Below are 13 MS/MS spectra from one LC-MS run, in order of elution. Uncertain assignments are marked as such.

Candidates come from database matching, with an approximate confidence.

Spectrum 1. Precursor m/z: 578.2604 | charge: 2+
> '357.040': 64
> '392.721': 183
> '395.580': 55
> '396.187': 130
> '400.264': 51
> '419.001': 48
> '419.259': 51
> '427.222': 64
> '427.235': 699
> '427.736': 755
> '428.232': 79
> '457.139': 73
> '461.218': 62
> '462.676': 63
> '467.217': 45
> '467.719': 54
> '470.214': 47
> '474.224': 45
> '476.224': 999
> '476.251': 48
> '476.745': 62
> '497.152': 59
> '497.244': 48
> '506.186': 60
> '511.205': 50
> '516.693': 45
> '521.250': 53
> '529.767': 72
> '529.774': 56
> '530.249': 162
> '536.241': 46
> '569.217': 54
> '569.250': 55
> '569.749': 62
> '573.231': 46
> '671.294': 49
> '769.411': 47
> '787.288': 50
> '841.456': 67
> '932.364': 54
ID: ESTSSKS(+79.97)PPR, very low, 25% or ESTSS(+79.97)KSPPR, very low, 15% or ESTS(+79.97)SKSPPR, very low, 10%
Too few site-determining ions to place the modification firmly.
Identified fragments, assuming the first:
* 461.218 = y8-H2O++
* 470.214 = y8++
* 569.250 = prec-H2O++
* 569.749 = prec-NH3++
* 787.288 = b7
* 841.456 = y8-H3PO4

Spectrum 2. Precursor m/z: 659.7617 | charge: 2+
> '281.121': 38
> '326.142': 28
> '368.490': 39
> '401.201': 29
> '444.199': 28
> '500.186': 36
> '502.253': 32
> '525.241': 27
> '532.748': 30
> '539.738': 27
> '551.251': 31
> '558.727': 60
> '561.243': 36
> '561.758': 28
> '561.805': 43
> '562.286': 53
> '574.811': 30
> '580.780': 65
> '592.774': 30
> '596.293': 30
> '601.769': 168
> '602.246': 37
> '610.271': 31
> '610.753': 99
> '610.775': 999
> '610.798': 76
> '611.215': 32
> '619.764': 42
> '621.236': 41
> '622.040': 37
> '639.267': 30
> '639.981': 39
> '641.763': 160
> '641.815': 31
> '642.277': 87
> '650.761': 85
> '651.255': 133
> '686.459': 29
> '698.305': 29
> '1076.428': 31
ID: GGGPGKS(+79.97)PTRGS(+79.97)T, moderate, 75% or GGGPGKS(+79.97)PT(+79.97)RGST, very low, 5% or GGGPGKS(+79.97)PTRGST(+79.97), very low, 5%
Too few site-determining ions to place the modification firmly.
Protein: Mitotic-spindle organizing protein 2B (MZT2B, Q6NZ67) | Position in protein: 146-158 | Organism: Homo sapiens
Identified fragments, assuming the first:
* 326.142 = b5
* 500.186 = y4
* 525.241 = y10-H3PO4++
* 551.251 = b12-H3PO4++
* 610.775 = prec-H3PO4++
* 621.236 = b7
* 650.761 = prec-H2O++
* 651.255 = prec-NH3++

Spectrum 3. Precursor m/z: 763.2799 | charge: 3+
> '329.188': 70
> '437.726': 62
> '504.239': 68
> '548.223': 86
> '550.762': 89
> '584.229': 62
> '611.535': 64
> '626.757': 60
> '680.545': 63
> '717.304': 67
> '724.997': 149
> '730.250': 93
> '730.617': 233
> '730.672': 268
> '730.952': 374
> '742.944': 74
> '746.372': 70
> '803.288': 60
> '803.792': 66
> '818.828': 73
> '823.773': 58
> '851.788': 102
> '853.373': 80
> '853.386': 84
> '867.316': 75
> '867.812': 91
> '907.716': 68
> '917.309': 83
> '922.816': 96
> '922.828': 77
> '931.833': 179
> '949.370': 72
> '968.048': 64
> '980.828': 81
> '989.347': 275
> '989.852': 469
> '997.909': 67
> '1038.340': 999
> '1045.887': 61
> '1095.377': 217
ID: VLDEEGS(+79.97)EREFDEDS(+79.97)DEK, high, 90%
Precursor error: +3.9 ppm | Protein: 17S U2 SnRNP complex component HTATSF1 (HTATSF1, O43719) | Position in protein: 610-627 | Organism: Homo sapiens | Order taken from the database: G6-R9, E10-K18
Identified fragments:
* 548.223 = b9++
* 730.250 = y17+++
* 730.617 = prec-H3PO4+++
* 730.952 = prec-H3PO4+++ iso1
* 851.788 = y13++
* 867.316 = y14-H3PO4++
* 867.812 = y14-H3PO4++ iso1
* 931.833 = y15-H3PO4++
* 980.828 = y15++
* 989.347 = y16-H3PO4++
* 989.852 = y16-H3PO4++ iso1
* 1038.340 = y16++
* 1045.887 = y17-H3PO4++

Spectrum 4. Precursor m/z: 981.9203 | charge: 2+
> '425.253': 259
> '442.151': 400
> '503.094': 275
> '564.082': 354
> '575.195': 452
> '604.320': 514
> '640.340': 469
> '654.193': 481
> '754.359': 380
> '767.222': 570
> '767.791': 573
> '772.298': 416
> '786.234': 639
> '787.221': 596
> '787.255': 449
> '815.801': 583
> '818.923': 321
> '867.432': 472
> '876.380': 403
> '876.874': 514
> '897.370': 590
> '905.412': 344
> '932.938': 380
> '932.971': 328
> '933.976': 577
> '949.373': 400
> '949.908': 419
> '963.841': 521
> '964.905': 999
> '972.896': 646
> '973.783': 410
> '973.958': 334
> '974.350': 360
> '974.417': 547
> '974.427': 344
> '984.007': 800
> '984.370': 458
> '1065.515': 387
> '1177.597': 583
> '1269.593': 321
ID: NPDDY(+79.97)TPVNIDGAHAQR, moderate, 65% or NPDDYT(+79.97)PVNIDGAHAQR, very low, 20%
Too few site-determining ions to place the modification firmly.
Protein: Deubiquitinating protein VCPIP1 (VCPIP1, Q96JH7) | Position in protein: 659-675 | Organism: Homo sapiens
Identified fragments, assuming the first:
* 442.151 = b4
* 754.359 = y7
* 786.234 = b6
* 867.432 = y8
* 876.380 = y15++
* 876.874 = y15++ iso1
* 932.938 = prec-H3PO4++
* 1177.597 = y11

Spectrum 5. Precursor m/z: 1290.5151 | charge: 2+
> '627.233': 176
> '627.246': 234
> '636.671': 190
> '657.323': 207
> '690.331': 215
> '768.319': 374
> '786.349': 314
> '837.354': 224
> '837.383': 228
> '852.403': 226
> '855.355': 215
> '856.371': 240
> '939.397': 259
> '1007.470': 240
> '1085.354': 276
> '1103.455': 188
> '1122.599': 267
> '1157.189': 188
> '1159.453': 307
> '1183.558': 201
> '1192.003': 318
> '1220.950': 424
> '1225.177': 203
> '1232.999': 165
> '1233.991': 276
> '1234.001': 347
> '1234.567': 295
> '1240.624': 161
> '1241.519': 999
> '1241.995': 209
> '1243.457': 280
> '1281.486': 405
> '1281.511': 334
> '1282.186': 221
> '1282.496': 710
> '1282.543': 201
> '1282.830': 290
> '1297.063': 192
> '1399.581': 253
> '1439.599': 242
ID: QGADREES(+79.97)PMTGVC(+57.02)VQQS(+79.97)PVASS, low, 40% or QGADREES(+79.97)PMTGVC(+57.02)VQQSPVAS(+79.97)S, very low, 20% or QGADREES(+79.97)PMTGVC(+57.02)VQQSPVASS(+79.97), very low, 15% or QGADREESPMTGVC(+57.02)VQQS(+79.97)PVAS(+79.97)S, very low, 5%
Too few site-determining ions to place the modification firmly.
Protein: Dual specificity tyrosine-phosphorylation-regulated kinase 1A (DYRK1A, Q13627) | Position in protein: 741-763 | Organism: Homo sapiens
Identified fragments, assuming the first:
* 627.233 = y6
* 657.323 = y7-H3PO4
* 768.319 = b7-H2O
* 786.349 = b7
* 855.355 = b8-H3PO4
* 1241.519 = y11
* 1281.511 = prec-H2O++
* 1282.496 = b11
* 1399.581 = y13

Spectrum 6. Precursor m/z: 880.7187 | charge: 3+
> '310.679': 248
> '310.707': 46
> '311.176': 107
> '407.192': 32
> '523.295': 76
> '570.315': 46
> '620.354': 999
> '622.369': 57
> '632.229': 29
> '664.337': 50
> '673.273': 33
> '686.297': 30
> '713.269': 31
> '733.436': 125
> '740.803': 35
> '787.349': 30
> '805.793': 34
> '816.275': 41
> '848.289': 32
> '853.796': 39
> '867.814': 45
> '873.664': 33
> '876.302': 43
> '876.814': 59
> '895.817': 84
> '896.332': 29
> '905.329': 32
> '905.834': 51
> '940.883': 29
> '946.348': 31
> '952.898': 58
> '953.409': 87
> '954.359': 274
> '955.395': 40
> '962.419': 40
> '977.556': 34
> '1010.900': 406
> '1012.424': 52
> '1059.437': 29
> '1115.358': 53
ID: HAASY(+79.97)SSDSENQGSYSGVIPPPPGR, low, 55% or HAASYSSDSENQGSY(+79.97)SGVIPPPPGR, very low, 30%
Too few site-determining ions to place the modification firmly.
Identified fragments, assuming the first:
* 310.679 = y6++
* 407.192 = int(YSGV)
* 523.295 = y5
* 570.315 = y11++
* 620.354 = y6
* 733.436 = y7
* 867.814 = b16-NH3++
* 876.302 = b16++
* 895.817 = b17-H2O++
* 954.359 = b18++
* 1010.900 = b19++
* 1059.437 = b20++
* 1115.358 = b10

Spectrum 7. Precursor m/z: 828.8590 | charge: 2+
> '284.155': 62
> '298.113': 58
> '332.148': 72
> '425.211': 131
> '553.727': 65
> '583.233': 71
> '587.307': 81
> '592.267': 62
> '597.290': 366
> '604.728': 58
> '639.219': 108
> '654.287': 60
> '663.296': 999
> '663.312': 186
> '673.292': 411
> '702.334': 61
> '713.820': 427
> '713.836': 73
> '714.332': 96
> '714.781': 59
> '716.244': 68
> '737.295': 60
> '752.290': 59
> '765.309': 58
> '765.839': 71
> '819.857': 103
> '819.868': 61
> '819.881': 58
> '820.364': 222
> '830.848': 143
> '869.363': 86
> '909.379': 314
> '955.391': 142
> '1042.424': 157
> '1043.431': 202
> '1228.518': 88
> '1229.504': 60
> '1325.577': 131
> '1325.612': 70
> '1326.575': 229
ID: TETPSVSSSLY(+79.97)SYR, moderate, 70% or TETPSVSSSLYSY(+79.97)R, very low, 5% or TETPSVSSS(+79.97)LYSYR, very low, 5%
Too few site-determining ions to place the modification firmly.
Protein: Centrosome-associated protein ALMS1 (ALMS1, Q8TCU4) | Position in protein: 1702-1715 | Organism: Homo sapiens
Identified fragments, assuming the first:
* 332.148 = b3
* 425.211 = y3
* 597.290 = b6-H2O
* 654.287 = y11-H2O++
* 663.296 = y11++
* 702.334 = b7
* 713.820 = y12++
* 819.857 = prec-H2O++
* 955.391 = y7
* 1042.424 = y8
* 1043.431 = y8 iso1
* 1228.518 = y10
* 1325.577 = y11

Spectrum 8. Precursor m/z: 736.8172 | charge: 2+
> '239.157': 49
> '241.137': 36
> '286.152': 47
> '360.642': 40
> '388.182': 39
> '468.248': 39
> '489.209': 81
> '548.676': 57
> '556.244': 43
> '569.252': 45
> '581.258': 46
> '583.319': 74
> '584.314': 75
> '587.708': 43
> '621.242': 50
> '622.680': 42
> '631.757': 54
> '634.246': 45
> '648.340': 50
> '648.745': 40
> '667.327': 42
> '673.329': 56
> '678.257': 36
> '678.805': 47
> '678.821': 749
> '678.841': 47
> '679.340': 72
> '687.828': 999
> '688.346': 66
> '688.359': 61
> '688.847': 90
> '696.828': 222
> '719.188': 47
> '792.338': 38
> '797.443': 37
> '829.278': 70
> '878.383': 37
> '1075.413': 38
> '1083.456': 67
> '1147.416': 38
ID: REPTVS(+79.97)SFY(+79.97)VK, low, 55% or REPTVSS(+79.97)FY(+79.97)VK, very low, 30%
Too few site-determining ions to place the modification firmly.
Protein: Nucleolar complex protein 4 homolog (NOC4L, Q9BVI4) | Position in protein: 222-232 | Organism: Homo sapiens
Identified fragments, assuming the first:
* 286.152 = b2
* 489.209 = y3
* 583.319 = b5
* 687.828 = prec-H3PO4++
* 792.338 = y6-H3PO4

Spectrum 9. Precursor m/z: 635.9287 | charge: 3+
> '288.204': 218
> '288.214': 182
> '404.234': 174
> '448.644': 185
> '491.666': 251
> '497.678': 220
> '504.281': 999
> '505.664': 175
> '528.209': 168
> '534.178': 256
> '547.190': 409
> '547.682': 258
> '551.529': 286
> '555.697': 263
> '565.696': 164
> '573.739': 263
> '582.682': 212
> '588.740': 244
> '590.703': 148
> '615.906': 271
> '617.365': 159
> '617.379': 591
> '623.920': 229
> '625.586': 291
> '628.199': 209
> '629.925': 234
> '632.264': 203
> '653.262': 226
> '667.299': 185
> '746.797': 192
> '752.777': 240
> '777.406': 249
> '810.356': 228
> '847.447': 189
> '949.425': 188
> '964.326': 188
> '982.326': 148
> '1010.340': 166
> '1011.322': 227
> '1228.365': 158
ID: EC(+57.02)FHPY(+79.97)NTC(+57.02)ITDLR, moderate, 75% or EC(+57.02)FHPYNT(+79.97)C(+57.02)ITDLR, very low, 15%
Too few site-determining ions to place the modification firmly.
Protein: N-acylneuraminate-9-phosphatase (NANP, Q8TBE9) | Position in protein: 59-72 | Organism: Homo sapiens
Identified fragments, assuming the first:
* 288.204 = y2
* 448.644 = b6-H2O++
* 504.281 = y4
* 505.664 = b7-H2O++
* 617.365 = y5
* 629.925 = prec-H2O+++
* 653.262 = b5-H2O
* 777.406 = y6
* 1010.340 = b7-H2O
* 1011.322 = b7-NH3

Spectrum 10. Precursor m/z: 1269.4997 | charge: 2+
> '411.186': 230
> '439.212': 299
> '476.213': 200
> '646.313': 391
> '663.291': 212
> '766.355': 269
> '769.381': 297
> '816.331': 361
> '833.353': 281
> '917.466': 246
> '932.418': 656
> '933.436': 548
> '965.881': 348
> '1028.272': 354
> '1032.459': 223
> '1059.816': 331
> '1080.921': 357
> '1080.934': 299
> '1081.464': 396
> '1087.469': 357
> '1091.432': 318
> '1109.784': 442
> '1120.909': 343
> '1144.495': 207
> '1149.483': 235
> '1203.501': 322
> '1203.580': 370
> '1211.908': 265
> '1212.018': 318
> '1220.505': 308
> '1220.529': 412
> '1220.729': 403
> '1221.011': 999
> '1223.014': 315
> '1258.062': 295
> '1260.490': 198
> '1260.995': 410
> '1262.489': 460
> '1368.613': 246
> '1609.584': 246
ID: SYQPWGNVPDANY(+79.97)TSDEEEEK, low, 45% or SYQPWGNVPDANYTS(+79.97)DEEEEK, very low, 25% or SYQPWGNVPDANYT(+79.97)SDEEEEK, very low, 20%
Too few site-determining ions to place the modification firmly.
Protein: Serine/threonine-protein kinase 33 (STK33, Q9BYT3) | Position in protein: 427-447 | Organism: Homo sapiens
Identified fragments, assuming the first:
* 476.213 = b4
* 663.291 = y5
* 816.331 = b7-NH3
* 833.353 = b7
* 932.418 = b8
* 1144.495 = b10
* 1220.505 = prec-H3PO4++
* 1260.490 = prec-H2O++
* 1260.995 = prec-NH3++

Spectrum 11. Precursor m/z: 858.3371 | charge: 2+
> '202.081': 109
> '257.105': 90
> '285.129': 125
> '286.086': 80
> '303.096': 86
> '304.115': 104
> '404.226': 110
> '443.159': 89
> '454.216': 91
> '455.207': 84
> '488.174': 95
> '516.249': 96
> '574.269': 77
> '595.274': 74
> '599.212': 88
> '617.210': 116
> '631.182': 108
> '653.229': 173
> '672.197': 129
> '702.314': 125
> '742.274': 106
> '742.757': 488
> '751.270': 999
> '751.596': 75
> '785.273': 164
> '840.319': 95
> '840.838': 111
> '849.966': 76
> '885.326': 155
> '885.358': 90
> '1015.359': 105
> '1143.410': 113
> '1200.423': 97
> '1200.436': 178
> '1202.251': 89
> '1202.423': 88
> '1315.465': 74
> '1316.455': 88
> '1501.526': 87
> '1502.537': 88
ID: TIWDGEETSY(+79.97)C(+57.02)FK, very high, 99%
Precursor error: +0.6 ppm | Protein: Homeobox protein SIX1 (SIX1, Q15475) | Position in protein: 120-132 | Organism: Homo sapiens | Order taken from the database: T1-I2, T8-Y10, C11-K13
Identified fragments:
* 443.159 = y6++
* 454.216 = y3
* 516.249 = b4
* 702.314 = b6
* 742.274 = y11-H2O++
* 742.757 = y11-NH3++
* 751.270 = y11++
* 885.326 = y6
* 1143.410 = y8
* 1200.423 = y9
* 1315.465 = y10
* 1501.526 = y11
* 1502.537 = y11 iso1

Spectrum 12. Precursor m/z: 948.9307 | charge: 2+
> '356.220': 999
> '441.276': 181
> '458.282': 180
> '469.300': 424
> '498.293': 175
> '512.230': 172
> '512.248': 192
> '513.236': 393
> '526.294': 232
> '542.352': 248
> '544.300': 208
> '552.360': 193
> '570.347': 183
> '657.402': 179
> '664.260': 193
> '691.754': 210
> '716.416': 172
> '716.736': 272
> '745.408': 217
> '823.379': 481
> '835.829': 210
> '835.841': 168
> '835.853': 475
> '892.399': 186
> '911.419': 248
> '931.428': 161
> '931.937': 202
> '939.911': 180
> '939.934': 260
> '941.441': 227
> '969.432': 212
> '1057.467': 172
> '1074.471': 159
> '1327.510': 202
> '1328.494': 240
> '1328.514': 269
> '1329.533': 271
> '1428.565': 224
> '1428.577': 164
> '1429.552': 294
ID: LLELTSSY(+79.97)SPDVSDYK, moderate, 80%
Identified fragments:
* 356.220 = b3
* 469.300 = b4
* 512.230 = y4
* 542.352 = a5
* 570.347 = b5
* 664.260 = y11++
* 823.379 = y7
* 835.841 = y14++
* 892.399 = y15++
* 939.934 = prec-H2O++
* 969.432 = b8-H2O
* 1074.471 = b9
* 1327.510 = y11
* 1328.514 = y11 iso1
* 1428.565 = y12

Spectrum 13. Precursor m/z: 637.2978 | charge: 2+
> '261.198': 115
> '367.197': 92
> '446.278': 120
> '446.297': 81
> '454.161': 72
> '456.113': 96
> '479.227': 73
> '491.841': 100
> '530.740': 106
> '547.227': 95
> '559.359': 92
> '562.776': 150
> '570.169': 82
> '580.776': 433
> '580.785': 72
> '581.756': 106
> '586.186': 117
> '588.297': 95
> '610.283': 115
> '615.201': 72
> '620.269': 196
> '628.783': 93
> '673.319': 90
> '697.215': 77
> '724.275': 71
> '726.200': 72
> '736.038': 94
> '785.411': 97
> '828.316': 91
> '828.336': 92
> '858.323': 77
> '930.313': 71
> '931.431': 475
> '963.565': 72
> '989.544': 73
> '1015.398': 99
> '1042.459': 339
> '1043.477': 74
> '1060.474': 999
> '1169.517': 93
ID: NVEY(+79.97)EIWLK, very high, 99%
Precursor error: +1.5 ppm | Protein: OTU domain-containing protein 4 (OTUD4, Q01804) | Position in protein: 258-266 | Organism: Homo sapiens | Order taken from the database: N1-V2, W7-K9
Identified fragments:
* 446.278 = y3
* 530.740 = y7++
* 559.359 = y4
* 586.186 = b4
* 615.201 = int(EY(+79.97)EI)
* 628.783 = prec-NH3++
* 697.215 = b5-H2O
* 828.316 = b6
* 931.431 = y6
* 1042.459 = y7-H2O
* 1060.474 = y7

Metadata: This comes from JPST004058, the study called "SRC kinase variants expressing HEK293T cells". The specimen is from Homo sapiens. HEK293T cells expressing GFP-fused SRC kinase domain variants were compared with GFP-only control cells. Phosphopeptides were enriched and analysed by phosphoproteomics to study the effects of the variants. Conditions of this sample: strain: HEK293T; material: cell lysate; extract: TiO2 phosphopeptide enrichment. Proteins were cut into peptides with trypsin.